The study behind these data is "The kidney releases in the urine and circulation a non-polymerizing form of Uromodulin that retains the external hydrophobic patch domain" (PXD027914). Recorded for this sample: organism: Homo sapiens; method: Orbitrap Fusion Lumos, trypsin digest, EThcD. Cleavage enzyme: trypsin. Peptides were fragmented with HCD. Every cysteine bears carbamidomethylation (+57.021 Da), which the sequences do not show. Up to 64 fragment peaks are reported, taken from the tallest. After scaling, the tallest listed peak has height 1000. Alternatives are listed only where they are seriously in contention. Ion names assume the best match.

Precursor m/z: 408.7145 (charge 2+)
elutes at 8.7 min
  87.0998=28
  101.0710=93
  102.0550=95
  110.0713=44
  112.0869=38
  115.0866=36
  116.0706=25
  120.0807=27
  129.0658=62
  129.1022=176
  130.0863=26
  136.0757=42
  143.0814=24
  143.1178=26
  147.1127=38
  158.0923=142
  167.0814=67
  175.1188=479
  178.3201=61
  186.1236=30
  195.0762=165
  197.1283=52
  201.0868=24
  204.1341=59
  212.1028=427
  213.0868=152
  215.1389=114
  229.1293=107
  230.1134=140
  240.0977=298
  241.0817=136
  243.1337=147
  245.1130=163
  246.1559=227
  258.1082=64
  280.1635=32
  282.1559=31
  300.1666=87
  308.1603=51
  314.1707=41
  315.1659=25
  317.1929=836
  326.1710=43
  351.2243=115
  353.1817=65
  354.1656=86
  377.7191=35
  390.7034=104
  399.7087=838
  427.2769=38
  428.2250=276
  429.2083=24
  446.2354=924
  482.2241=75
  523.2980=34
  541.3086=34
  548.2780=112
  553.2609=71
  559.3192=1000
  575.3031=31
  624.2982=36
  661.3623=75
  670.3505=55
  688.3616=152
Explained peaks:
559.3192 y5
446.2354 y4
399.7087 parent-H2O++
317.1929 y3
175.1188 y1
240.0977 b2-H2O
428.2250 y4-H2O
246.1559 y2
688.3616 y6
243.1337 int EL
158.0923 y1-NH3
230.1134 a2
241.0817 b2-NH3
215.1389 int EL-CO
229.1293 y2-NH3
102.0550 imm. E
101.0710 a1
300.1666 y3-NH3
354.1656 b3-NH3
482.2241 b4-H2O
553.2609 b5-H2O
353.1817 b3-H2O
258.1082 b2
670.3505 y6-H2O
314.1707 int LEA
112.0869 imm. R-NH3
115.0866 int AA-CO
624.2982 b6-H2O
541.3086 y5-H2O
280.1635 y5++
429.2083 y4-NH3
201.0868 int EA
143.0814 int AA
Match: QELEAAR
Conf.: high, 99%
Mass error: +0.9 ppm; Explained intensity: 74%; Bonds covered: 6 of 6; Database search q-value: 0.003; Order not fixed by the main ion series: none